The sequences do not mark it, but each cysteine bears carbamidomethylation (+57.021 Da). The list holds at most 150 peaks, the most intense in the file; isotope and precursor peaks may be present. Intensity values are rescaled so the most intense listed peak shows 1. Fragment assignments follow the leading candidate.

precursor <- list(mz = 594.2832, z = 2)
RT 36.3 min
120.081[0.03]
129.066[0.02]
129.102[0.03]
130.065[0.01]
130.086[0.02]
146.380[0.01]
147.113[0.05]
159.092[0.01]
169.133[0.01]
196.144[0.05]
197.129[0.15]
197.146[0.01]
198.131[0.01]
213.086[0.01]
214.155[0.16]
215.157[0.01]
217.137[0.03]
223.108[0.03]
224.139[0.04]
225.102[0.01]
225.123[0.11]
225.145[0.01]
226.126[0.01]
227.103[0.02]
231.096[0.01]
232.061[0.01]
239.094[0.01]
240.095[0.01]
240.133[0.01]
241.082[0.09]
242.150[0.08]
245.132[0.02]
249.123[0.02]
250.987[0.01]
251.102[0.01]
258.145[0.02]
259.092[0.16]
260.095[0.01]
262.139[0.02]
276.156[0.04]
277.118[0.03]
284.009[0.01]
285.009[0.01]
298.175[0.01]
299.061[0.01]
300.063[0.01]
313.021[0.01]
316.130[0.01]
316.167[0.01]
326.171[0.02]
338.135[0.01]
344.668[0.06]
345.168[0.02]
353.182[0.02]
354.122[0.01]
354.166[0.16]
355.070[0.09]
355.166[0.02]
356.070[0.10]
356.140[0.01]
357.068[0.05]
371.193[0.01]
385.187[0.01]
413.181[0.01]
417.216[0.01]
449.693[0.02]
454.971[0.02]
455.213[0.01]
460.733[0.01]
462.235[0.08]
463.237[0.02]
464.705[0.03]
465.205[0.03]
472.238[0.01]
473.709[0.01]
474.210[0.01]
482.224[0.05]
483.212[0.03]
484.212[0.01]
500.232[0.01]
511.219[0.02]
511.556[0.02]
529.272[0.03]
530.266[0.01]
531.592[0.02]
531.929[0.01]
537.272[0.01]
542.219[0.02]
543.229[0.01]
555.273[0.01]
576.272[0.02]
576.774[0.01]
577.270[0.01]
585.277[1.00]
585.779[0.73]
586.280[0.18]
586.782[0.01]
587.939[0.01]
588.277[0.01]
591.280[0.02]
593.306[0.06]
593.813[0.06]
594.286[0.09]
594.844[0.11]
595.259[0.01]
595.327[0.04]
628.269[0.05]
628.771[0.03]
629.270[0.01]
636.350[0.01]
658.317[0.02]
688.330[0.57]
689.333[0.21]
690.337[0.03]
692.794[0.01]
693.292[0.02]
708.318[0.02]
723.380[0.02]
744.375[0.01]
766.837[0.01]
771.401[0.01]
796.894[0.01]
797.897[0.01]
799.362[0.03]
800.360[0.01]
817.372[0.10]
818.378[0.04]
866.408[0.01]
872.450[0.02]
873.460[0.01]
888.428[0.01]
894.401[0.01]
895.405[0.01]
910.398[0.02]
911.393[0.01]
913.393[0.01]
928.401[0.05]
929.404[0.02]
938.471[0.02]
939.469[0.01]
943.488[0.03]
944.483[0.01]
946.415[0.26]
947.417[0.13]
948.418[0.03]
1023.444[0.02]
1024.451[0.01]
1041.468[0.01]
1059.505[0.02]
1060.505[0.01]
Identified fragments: 129.102 -> y1-18, 130.086 -> y1-17, 147.113 -> y1, 159.092 -> imm W, 214.155 -> a2, 215.157 -> a2 13C, 224.139 -> b2-18, 225.123 -> b2-17, 225.145 -> b2-18 13C, 226.126 -> b2-17 13C, 227.103 -> internal EP, 231.096 -> internal EE-28, 241.082 -> internal EE-18, 242.150 -> b2, 258.145 -> y2-18, 259.092 -> internal EE, 260.095 -> internal EE 13C, 276.156 -> y2, 316.130 -> internal EW, 344.668 -> y5(2+), 345.168 -> y5(2+) 13C, 353.182 -> b3-18, 354.166 -> b3-17, 355.166 -> b3-17 13C, 371.193 -> b3, 413.181 -> internal PEW, 462.235 -> y3, 463.237 -> y3 13C, 464.705 -> y7-18(2+), 465.205 -> y7-18(2+) 13C, 472.238 -> a4, 473.709 -> y7(2+), 474.210 -> y7(2+) 13C, 482.224 -> b4-18, 483.212 -> b4-17, 484.212 -> b4-17 13C, 500.232 -> b4, 585.277 -> parent-18(2+), 585.779 -> parent-18(2+) 13C, 586.280 -> parent-18(2+) 13C2, 586.782 -> parent-18(2+) 13C3, 591.280 -> y4, 594.286 -> parent(2+), 688.330 -> y5, 689.333 -> y5 13C, 690.337 -> y5 13C2, 708.318 -> b6-18, 799.362 -> y6-18, 800.360 -> y6-18 13C, 817.372 -> y6, 818.378 -> y6 13C, 894.401 -> b7-18, 895.405 -> b7-18 13C, 928.401 -> y7-18, 929.404 -> y7-18 13C, 946.415 -> y7, 947.417 -> y7 13C, 948.418 -> y7 13C2, 1023.444 -> b8-18, 1024.451 -> b8-18 13C, 1059.505 -> y8, 1060.505 -> y8 13C
Best hit: QIEEPEWEK (99%)
Theoretical neutral mass: 1186.5506 Da
Share of listed intensity explained: 74%
Bond coverage: 8 of 8
Source protein: Protein FAM234B (FAM234B, A2RU67)
Location: 359-367

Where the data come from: The sample was prepared from Homo sapiens. The peptide ions were fragmented by HCD.